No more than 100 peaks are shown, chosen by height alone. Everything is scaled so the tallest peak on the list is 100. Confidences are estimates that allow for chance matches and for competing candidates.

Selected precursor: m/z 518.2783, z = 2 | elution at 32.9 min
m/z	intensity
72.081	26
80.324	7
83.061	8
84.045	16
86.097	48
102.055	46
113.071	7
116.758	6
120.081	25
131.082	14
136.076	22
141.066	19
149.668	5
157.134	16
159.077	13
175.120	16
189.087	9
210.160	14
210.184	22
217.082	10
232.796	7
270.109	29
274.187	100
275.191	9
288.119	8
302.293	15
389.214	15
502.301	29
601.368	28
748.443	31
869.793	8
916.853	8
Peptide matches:
#1 ASEFVLDVR (0.99)
Modified residues: none
Theoretical neutral mass: 1034.5397 Da
Error: +2.3 ppm
Matched intensity: 77%
Bonds covered: 7 of 8
Neutral mass: 1034.542 Da
Fragment ions:
ion	m/z
y2	274.187
L/I immonium	86.097
E immonium	102.055
y6	748.443
y4	502.301
b3-H2O	270.109
y5	601.368
V immonium	72.081
F immonium	120.081
b2-H2O	141.066
y1	175.120
E-H2O immonium	84.045
y3	389.214
a2	131.082
b2	159.077
internal SE	217.082
y2 M+1	275.191
internal SE-CO	189.087
b3	288.119

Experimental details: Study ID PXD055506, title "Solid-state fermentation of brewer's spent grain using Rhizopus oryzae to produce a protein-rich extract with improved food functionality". The study covers Hordeum vulgare and Rhizopus arrhizus. Experimental condition: treatment: solid-state fermentation with Rhizopus oryzae; material: brewer's spent grain. The sample was digested using trypsin. Peptides were fragmented with HCD and the spectra were recorded on Q Exactive HF.